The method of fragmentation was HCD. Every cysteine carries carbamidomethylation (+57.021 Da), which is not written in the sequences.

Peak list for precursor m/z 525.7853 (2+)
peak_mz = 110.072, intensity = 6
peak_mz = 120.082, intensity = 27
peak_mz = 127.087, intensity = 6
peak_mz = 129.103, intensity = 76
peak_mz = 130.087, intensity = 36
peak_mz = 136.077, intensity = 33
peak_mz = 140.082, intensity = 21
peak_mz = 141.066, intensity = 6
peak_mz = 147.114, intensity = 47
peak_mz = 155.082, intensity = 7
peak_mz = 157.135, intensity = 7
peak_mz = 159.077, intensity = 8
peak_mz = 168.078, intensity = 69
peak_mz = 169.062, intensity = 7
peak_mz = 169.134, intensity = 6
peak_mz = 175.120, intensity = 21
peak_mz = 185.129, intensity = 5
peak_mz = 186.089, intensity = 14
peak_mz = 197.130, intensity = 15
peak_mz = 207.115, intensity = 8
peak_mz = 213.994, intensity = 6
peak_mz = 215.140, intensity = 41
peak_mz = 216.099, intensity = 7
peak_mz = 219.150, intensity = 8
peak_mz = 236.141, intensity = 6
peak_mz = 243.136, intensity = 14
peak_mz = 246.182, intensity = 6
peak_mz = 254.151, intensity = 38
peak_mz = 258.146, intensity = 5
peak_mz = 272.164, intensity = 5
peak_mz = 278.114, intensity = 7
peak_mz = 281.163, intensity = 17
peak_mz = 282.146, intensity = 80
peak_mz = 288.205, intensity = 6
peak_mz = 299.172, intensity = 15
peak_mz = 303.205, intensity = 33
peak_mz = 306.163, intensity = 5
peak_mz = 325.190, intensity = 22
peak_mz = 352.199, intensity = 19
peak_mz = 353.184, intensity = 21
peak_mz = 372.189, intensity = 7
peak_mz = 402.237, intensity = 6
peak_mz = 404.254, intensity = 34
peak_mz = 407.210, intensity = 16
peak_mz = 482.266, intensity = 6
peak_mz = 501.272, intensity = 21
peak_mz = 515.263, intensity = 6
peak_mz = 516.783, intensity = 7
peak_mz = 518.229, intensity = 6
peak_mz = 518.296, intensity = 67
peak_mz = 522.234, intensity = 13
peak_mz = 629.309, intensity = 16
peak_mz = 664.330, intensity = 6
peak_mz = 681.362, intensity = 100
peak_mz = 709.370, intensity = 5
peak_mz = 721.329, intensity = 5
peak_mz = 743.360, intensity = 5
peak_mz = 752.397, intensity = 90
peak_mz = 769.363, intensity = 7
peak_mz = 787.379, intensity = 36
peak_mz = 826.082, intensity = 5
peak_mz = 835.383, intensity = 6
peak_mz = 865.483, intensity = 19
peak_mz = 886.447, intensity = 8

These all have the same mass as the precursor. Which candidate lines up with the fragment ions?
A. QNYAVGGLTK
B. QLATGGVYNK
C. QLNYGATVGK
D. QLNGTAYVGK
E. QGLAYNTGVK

Selected: E, QGLAYNTGVK.

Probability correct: 99%
Peak assignments:
- 129.10: y1-H2O
- 130.09: y1-NH3
- 136.08: imm(Y)
- 141.07: int. TG-H2O
- 147.11: y1
- 157.14: int. LA-CO
- 159.08: int. TG
- 168.08: b2-H2O
- 169.06: b2-NH3
- 185.13: int. LA
- 186.09: b2
- 216.10: int. NT
- 246.18: y2
- 258.15: int. TGV
- 278.11: int. YN
- 281.16: b3-H2O
- 282.15: b3-NH3
- 299.17: b3
- 303.21: y3
- 352.20: b4-H2O
- 353.18: b4-NH3
- 372.19: int. NTGV
- 404.25: y4
- 501.27: y5-NH3
- 515.26: b5-H2O
- 516.78: prec-H2O++
- 518.30: y5
- 629.31: b6-H2O
- 664.33: y6-NH3
- 681.36: y6
- 752.40: y7
- 787.38: b8-H2O
- 865.48: y8
- 886.45: b9-H2O